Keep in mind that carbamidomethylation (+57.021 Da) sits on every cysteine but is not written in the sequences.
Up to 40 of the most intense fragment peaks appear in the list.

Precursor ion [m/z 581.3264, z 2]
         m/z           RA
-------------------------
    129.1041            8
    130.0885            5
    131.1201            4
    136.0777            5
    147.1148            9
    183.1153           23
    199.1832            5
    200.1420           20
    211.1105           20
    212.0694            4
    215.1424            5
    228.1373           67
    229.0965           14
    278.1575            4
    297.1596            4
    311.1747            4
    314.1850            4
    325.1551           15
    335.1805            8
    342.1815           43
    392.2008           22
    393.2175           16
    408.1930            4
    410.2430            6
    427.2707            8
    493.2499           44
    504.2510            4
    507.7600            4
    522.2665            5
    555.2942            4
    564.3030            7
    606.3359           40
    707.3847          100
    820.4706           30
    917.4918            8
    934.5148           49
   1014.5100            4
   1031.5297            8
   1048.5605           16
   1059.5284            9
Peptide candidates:
1) LNNLTITGGMK (70%)
2) LNNITITGGMK (30%)
Mass alone cannot separate the I and L versions.
Assignments (top candidate):
707.3847	y7+
228.1373	b2+
934.5148	y9+
493.2499	y5+
342.1815	b3+
606.3359	y6+
820.4706	y8+
392.2008	y4+
211.1105	b2-NH3+
200.1420	a2+
1048.5605	y10+
325.1551	b3-NH3+
229.0965	int(NN)
147.1148	y1+
1031.5297	y10-NH3+
129.1041	y1-H2O+
917.4918	y9-NH3+
335.1805	y3+
130.0885	y1-NH3+
215.1424	int(LT)
278.1575	y2+
314.1850	a3+

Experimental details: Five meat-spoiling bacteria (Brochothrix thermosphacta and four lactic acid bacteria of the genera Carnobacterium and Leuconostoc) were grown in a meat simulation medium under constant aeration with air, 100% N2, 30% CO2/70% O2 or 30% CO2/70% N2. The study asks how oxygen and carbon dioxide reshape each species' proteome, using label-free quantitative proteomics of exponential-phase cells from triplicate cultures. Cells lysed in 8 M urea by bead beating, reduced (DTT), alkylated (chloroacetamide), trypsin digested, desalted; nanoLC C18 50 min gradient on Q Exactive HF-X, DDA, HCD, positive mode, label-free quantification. Conditions of this sample: material: bacterial cells; medium: meat simulation medium; time: exponential growth phase. Proteolysis was carried out with trypsin. MS2 spectra: HCD, acquired on Q Exactive HF-X.